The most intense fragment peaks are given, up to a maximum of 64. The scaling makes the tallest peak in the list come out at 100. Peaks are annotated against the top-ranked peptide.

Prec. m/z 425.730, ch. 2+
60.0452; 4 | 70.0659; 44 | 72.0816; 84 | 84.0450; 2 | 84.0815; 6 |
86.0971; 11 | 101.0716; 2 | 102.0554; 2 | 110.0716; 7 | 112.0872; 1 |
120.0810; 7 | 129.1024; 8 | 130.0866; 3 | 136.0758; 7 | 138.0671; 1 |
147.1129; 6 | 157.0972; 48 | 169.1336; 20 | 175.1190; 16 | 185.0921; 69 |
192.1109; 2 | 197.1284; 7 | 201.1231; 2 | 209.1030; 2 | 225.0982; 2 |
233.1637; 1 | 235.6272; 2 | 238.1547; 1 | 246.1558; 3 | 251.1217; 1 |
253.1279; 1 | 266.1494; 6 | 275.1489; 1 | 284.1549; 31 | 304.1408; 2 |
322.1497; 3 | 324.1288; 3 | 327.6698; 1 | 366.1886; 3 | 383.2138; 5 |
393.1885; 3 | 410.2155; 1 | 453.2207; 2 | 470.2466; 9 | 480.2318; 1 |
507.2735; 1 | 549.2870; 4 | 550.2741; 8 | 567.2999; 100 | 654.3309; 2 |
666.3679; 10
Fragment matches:
m/z 60.05: a1+
m/z 70.07: immonium P
m/z 72.08: immonium V
m/z 110.07: immonium H
m/z 112.09: immonium R-NH3
m/z 157.10: a2+
m/z 169.13: internal PV-CO
m/z 175.12: y1+
m/z 185.09: b2+
m/z 197.13: internal PV
m/z 209.10: internal HA
m/z 225.10: internal SH
m/z 235.63: y4++
m/z 246.16: y2+
m/z 266.15: b3-H2O+
m/z 275.15: y5-H2O++
m/z 304.14: internal PSH-H2O
m/z 322.15: internal PSH
m/z 366.19: y3-NH3+
m/z 383.21: y3+
m/z 393.19: internal PSHA
m/z 453.22: y4-NH3+
m/z 470.25: y4+
m/z 549.29: y5-H2O+
m/z 550.27: y5-NH3+
m/z 567.30: y5+
m/z 666.37: y6+
Proposed sequence: SPVPSHAR
Confidence: 0.99
Molecular formula: C36H59N13O11 | Intensity explained: 82% | Backbone bonds with an ion: 6 of 7 | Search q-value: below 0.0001

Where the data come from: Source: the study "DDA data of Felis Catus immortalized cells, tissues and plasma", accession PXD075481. Taxonomy: Felis catus. Recorded for this sample: material: brain tissue; health: healthy. Peptides were generated by digestion with trypsin. The mass spectrometer used was Q Exactive HF, with HCD as the fragmentation method.